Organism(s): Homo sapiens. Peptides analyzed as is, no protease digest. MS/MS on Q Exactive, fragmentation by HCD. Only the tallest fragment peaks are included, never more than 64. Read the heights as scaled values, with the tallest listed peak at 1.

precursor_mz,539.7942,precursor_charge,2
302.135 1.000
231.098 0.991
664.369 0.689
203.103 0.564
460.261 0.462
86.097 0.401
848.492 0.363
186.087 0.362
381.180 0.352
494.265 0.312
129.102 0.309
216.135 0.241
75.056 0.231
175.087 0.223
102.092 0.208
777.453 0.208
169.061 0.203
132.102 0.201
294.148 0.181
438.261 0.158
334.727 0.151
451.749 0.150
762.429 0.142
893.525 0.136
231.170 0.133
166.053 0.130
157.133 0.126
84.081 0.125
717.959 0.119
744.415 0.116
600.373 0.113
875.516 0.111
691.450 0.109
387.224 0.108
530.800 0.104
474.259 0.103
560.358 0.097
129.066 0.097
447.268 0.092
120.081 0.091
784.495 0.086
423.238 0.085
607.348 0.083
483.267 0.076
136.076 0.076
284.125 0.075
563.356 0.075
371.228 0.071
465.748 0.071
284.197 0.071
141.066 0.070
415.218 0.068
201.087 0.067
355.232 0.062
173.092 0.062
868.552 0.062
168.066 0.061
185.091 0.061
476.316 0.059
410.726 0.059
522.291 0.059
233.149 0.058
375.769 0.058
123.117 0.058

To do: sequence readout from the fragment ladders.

Given a precursor m/z of 539.7942 and a charge of 2+, the neutral mass equals 1077.574 Da.

y ladder (C-terminus first), start = water + proton (19.018):
y1 166.053: +147.035 = M(+15.99)
y2 294.148: +128.095 = K
y3 381.180: +87.032 = S
y4 494.265: +113.085 = L/I
y5 607.348: +113.083 = L/I
y6 664.369: +57.021 = G
y7 777.453: +113.084 = L/I
y8 848.492: +71.039 = A
From: last y ion; to: whole peptide (MH+); difference: 230.09 = a gap, perhaps E + T, or M + V

From a start of one proton (1.007), the b ions read from the N-terminal end:
b2 231.098: +230.091 = a gap, perhaps E + T, or M + V
b3 302.135: +71.037 = A
b4 415.218: +113.083 = L/I

The steps fix <230.091>ALGLLSKM[+15.9949], where a mass stands for residues that they leave open. Read L as L or I.

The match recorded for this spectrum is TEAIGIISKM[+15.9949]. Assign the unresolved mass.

230.091: TE, 230.090 by calculation
Calculated mass 1077.574 Da; observed 1077.574 Da.

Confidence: 99%
Peak assignments: y_1 (166.053) | y_2 (294.148) | y_3 (381.180) | y_4 (494.265) | y_5 (607.348) | y_6 (664.369) | y_7 (777.453) | y_8 (848.492) | b_2 (231.098) | b_3 (302.135) | b_4 (415.218) | y_6-CH4SO (600.373) | y_8-CH4SO (784.495) | b_3-H2O (284.125) | a_2 (203.103) | a_4 (387.224) | int(EA-CO) (173.092) | int(EA) (201.087) | int(SK) (216.135) | int(IGI) (284.197) | int(AIGI) (355.232) | int(GIIS) (371.228) | immonium K-NH3 (84.081) | immonium L/I (86.097)